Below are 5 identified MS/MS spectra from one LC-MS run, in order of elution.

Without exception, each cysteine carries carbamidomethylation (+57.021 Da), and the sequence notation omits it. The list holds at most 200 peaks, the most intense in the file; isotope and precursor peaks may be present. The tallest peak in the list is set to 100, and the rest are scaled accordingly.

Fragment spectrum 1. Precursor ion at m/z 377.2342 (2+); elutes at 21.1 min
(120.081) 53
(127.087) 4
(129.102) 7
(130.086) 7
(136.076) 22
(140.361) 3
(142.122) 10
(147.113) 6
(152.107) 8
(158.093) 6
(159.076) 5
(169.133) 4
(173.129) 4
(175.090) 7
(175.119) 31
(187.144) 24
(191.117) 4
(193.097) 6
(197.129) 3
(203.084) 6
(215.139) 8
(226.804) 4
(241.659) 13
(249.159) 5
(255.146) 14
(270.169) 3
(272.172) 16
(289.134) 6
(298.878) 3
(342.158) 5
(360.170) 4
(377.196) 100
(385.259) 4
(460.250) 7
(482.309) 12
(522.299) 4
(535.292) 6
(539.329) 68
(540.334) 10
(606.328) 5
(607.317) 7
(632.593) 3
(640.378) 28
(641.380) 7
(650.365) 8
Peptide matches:
  LTGPIPR, probability 95%
Formula: C34H60N10O9
Precursor error: -0.8 ppm
Matched intensity: 45%
Order not fixed by the main ion series: none
Peak identities: y1-NH3+ at 158.093, int TG at 159.076, y1+ at 175.119, a2+ at 187.144, b2-H2O+ at 197.129, b2+ at 215.139, y4++ at 241.659, y2-NH3+ at 255.146, y5++ at 270.169, y2+ at 272.172, y3+ at 385.259, y4+ at 482.309, y5-NH3+ at 522.299, y5+ at 539.329, y5+ M+1 at 540.334, y6+ at 640.378, y6+ M+1 at 641.380

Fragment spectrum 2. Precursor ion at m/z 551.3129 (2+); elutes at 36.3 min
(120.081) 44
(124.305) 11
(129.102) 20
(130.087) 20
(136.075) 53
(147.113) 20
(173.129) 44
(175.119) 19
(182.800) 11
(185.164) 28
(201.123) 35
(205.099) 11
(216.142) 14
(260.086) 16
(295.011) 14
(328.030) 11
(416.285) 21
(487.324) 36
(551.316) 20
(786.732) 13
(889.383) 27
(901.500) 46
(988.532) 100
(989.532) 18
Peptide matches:
  ISGDELAGVLK, probability 95%
Formula: C48H84N12O17
Precursor error: +3.2 ppm
Matched intensity: 58%
Protein match: Calcium-binding allergen Ole e 8 (Q9M7R0)
Order not fixed by the main ion series: G3-L6, G8-L10
Peak identities: y1-H2O+ at 129.102, y1-NH3+ at 130.087, y1+ at 147.113, a2+ at 173.129, b2+ at 201.123, int SGD at 260.086, y4+ at 416.285, y5+ at 487.324, y9+ at 901.500, y10+ at 988.532, y10+ M+1 at 989.532

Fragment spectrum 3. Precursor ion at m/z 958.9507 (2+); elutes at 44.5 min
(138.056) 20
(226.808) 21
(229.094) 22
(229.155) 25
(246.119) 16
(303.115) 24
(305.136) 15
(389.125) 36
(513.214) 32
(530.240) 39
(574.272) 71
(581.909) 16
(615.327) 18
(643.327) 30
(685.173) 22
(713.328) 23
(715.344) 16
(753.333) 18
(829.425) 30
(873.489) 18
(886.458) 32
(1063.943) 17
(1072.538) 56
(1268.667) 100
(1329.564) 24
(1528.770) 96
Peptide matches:
  NNCPYPVWAAAVPGGGMR, probability 90%
Formula: C84H125N25O23S2
Precursor error: +2.4 ppm
Matched intensity: 56%
Order not fixed by the main ion series: P4-Y5, P6-V7, A9-V12, P13-R18
Peak identities: b2+ at 229.094, int GGGM at 303.115, b3+ at 389.125, y6+ at 574.272, int PYPVW at 643.327, y10+ at 886.458, y11+ at 1072.538, y13+ at 1268.667, y15+ at 1528.770

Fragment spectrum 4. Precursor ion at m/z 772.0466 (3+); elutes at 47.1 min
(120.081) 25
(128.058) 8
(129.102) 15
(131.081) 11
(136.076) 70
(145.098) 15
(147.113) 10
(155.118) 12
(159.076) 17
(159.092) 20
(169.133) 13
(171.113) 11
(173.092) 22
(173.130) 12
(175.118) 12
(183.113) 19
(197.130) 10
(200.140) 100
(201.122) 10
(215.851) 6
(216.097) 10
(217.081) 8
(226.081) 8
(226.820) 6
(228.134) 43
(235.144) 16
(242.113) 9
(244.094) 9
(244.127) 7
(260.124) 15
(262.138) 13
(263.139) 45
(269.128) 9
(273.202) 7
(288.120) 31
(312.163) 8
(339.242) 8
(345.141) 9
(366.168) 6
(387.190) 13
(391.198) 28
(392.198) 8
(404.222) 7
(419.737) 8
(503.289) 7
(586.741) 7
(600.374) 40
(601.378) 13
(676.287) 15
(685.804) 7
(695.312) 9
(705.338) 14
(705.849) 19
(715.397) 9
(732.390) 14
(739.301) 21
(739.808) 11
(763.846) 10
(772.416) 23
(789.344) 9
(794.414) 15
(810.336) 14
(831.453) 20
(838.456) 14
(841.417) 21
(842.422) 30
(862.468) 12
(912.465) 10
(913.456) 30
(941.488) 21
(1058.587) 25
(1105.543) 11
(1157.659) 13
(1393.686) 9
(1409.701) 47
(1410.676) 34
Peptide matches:
  NLYVATNEPDTSFFDPLKDK, probability 90%
Formula: C105H156N24O35
Precursor error: +0.6 ppm
Matched intensity: 35%
Protein match: Uncharacterized protein LOC111412063 (OLEA9_A090475, A0A8S0P6C8)
Order not fixed by the main ion series: N1-L2, V4-E8, P9-F13, P16-K18
Peak identities: Imm-F at 120.081, y1-H2O+ at 129.102, Imm-Y at 136.076, y1+ at 147.113, a2+ at 200.140, b2+ at 228.134, y2-H2O+ at 244.127, y2+ at 262.138, int TNE at 345.141, b3+ at 391.198, b3+ M+1 at 392.198, y5+ at 600.374, y5+ M+1 at 601.378, y6+ at 715.397, y7+ at 862.468, y12+ at 1409.701

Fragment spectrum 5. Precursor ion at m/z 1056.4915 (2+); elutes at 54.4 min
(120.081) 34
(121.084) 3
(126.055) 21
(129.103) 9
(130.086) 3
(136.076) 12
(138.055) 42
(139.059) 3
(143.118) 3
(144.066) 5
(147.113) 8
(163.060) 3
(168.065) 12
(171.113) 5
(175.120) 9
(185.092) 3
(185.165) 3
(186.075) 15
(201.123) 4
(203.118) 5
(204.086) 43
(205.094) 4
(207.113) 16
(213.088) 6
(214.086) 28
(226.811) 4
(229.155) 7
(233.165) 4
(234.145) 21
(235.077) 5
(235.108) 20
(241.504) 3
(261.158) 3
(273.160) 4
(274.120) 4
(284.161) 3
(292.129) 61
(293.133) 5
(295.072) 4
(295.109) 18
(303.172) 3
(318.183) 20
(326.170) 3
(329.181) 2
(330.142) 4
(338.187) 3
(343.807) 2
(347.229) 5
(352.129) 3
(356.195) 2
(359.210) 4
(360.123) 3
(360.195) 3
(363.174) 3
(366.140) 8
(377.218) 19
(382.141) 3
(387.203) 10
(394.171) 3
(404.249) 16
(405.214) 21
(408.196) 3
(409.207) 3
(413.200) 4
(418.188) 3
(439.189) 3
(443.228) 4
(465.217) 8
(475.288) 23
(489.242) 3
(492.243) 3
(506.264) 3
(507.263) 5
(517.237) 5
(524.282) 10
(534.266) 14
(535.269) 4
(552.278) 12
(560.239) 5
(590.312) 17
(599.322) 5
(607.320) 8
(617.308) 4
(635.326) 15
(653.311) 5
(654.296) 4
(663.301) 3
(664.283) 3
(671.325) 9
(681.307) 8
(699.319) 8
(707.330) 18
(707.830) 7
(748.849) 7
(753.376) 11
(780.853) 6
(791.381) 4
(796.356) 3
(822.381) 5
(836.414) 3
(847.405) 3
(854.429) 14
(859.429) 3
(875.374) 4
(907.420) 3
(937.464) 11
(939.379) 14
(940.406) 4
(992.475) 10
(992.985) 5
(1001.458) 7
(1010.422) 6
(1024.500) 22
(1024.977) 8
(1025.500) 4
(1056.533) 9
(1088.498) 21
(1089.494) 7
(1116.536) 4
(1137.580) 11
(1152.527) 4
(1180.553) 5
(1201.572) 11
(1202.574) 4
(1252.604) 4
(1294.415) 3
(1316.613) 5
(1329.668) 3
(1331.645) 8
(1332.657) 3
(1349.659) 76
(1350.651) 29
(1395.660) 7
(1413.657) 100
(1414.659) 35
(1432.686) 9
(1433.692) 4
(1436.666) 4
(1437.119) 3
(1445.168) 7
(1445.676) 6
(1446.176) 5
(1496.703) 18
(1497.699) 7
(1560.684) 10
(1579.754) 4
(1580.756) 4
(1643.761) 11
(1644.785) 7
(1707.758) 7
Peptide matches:
  SFGLFM(ox)PDLSM(ox)TYDAGLSK, probability 99%
Formula: C94H142N20O31S2
Precursor error: +4.4 ppm
Matched intensity: 64%
Protein match: Glucan endo-1,3-beta-D-glucosidase-like (OLEA9_A058601, A0A8S0SWT7)
Order not fixed by the main ion series: S1-F2
Peak identities: Imm-F at 120.081, Imm-F M+1 at 121.084, y1-H2O+ at 129.103, y1-NH3+ at 130.086, Imm-Y at 136.076, int GL-CO at 143.118, y1+ at 147.113, int GL at 171.113, int PD-CO at 185.092, int LS at 201.123, a2+ at 207.113, int PD at 213.088, int LF-CO at 233.165, y2+ at 234.145, int SM(ox) at 235.077, b2+ at 235.108, int LF at 261.158, b3-H2O+ at 274.120, b3+ at 292.129, b3+ M+1 at 293.133, int FM(ox) at 295.109, int FGL at 318.183, int PDL at 326.170, int AGLS at 329.181, y3+ at 347.229, int M(ox)PD at 360.123, a4+ at 377.218, b4-H2O+ at 387.203, y4+ at 404.249, b4+ at 405.214, int LFM(ox) at 408.196, int PDLS at 413.200, int GLFM(ox) at 465.217, y5+ at 475.288, b5-H2O+ at 534.266, b5-H2O+ M+1 at 535.269, b5+ at 552.278, int PDLSM(ox) at 560.239, y6+ at 590.312, a6+ at 671.325, b6-H2O+ at 681.307, b6+ at 699.319, y13++ at 707.330, y13++ M+1 at 707.830, y14-CH4SO++ at 748.849, y7+ at 753.376, y14++ at 780.853, y8-H2O+ at 836.414, y8+ at 854.429, y9-CH4SO+ at 937.464, y9+ at 1001.458, y10-CH4SO+ at 1024.500, y10-CH4SO+ M+1 at 1025.500, y10+ at 1088.498, y10+ M+1 at 1089.494, y11-CH4SO+ at 1137.580, y11+ at 1201.572, y11+ M+1 at 1202.574, y12-CH4SO+ at 1252.604, y12+ at 1316.613, y13-CH4SO+ at 1349.659, y13-CH4SO+ M+1 at 1350.651, y13-H2O+ at 1395.660, y13+ at 1413.657, y13+ M+1 at 1414.659, y14-CH4SO+ at 1496.703, y14-CH4SO+ M+1 at 1497.699, y14+ at 1560.684, y15-CH4SO+ at 1643.761, y15+ at 1707.758

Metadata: The sample was obtained from Olea europaea subsp. europaea. Sample conditions: strain: cultivar Galega vulgar, embryogenic line; material: conditioned culture medium (secretome). Proteolysis was carried out with trypsin. The mass spectrometer was Orbitrap Exploris 240.